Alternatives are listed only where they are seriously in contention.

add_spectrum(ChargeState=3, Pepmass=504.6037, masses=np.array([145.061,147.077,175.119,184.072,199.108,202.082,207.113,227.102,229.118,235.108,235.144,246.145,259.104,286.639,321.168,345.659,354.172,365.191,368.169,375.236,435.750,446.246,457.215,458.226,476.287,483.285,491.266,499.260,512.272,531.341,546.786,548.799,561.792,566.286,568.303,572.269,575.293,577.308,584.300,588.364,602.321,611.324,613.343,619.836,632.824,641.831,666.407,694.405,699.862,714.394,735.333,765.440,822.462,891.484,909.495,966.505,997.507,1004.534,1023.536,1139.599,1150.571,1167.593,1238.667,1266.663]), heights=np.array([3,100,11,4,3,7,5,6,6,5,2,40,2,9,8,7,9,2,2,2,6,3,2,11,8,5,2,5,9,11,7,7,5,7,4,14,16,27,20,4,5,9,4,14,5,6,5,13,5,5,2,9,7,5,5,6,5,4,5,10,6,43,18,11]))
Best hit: RKFVYAGSNSGVVQ (99%)
Modified residues: none | Formula: C67H106N20O20 | Theoretical neutral mass: 1510.7892 Da | Mass error: +0.0 ppm | Backbone bonds with an ion: 9 of 13 | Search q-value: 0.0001 | Organism: Mus musculus | Order not fixed by the main ion series: R1-V4, S10-G11
Fragment assignments: [(147.08, "y1"), (1167.59, "b11"), (246.15, "y2"), (584.30, "b11^2"), (1238.67, "a12"), (575.29, "b11-H2O^2"), (694.41, "b5"), (1266.66, "b12"), (531.34, "b4"), (1139.60, "a11"), (765.44, "b6"), (512.27, "b9^2"), (202.08, "int SN"), (546.79, "b10-H2O^2"), (822.46, "b7"), (229.12, "y2-NH3"), (1150.57, "b11-NH3"), (235.11, "int YA"), (909.50, "b8"), (891.48, "b8-H2O"), (1023.54, "b9"), (666.41, "a5"), (207.11, "int YA-CO"), (184.07, "int SN-H2O"), (145.06, "int GS"), (446.25, "b8-H2O^2"), (259.10, "int GSN"), (375.24, "int KFV")]

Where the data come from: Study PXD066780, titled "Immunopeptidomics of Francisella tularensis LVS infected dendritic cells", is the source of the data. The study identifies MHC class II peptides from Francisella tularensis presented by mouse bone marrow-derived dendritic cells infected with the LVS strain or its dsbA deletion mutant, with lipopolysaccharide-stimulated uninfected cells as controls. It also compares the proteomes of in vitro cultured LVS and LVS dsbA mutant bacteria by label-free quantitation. No protease digestion was performed before the peptides were measured. Instrument: Q Exactive.